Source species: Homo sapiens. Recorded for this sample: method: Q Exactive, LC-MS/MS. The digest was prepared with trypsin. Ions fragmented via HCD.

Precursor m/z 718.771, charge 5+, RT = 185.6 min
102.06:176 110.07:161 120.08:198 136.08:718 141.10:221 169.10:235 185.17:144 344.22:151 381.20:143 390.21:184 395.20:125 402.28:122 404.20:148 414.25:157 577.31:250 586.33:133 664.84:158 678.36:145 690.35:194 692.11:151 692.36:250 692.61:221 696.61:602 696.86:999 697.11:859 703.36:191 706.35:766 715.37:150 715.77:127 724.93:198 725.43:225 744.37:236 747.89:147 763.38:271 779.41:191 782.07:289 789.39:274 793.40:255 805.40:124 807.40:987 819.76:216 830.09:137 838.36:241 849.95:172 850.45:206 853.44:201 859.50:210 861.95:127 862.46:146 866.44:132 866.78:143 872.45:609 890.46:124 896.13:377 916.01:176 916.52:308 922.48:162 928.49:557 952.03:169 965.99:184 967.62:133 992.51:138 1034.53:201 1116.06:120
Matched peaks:
| m/z | ion |
|---|---|
| 402.28 | y3 |
| 344.22 | y5 2+ |
| 747.89 | y12 2+ |
| 805.40 | y13 2+ |
| 861.95 | y14 2+ |
| 965.99 | y16 2+ |
| 1116.06 | y18 2+ |
| 744.37 | y18 3+ |
| 782.07 | y19 3+ |
| 819.76 | y20 3+ |
| 853.44 | y21 3+ |
| 872.45 | y22 3+ |
| 896.13 | y23 3+ |
| 928.49 | y24 3+ |
| 414.25 | b4 |
| 577.31 | b5 |
| 706.35 | b6 |
| 807.40 | b7 |
| 404.20 | b7 2+ |
| 789.39 | b7-H2O |
| 395.20 | b7-H2O 2+ |
| 678.36 | a6 |
| 779.41 | a7 |
| 715.37 | p-NH3 5+ |
| 141.10 | internal PA-CO |
| 169.10 | internal PA |
| 102.06 | imm. E |
| 110.07 | imm. H |
| 120.08 | imm. F |
| 136.08 | imm. Y |
Sequence: SRGIYETPAGTILYHAHLDIEAFTMDREVRK
Probability correct: 0.99
Mods: none | Elemental formula: C159H249N45O48S | Intensity explained: 51% | Protein's organism: Homo sapiens | Observed mass: 3588.819 Da | Residues whose order the peaks leave open: S1-I4, Y14-H15, A16-H17, I20-D26, R27-E28, V29-K31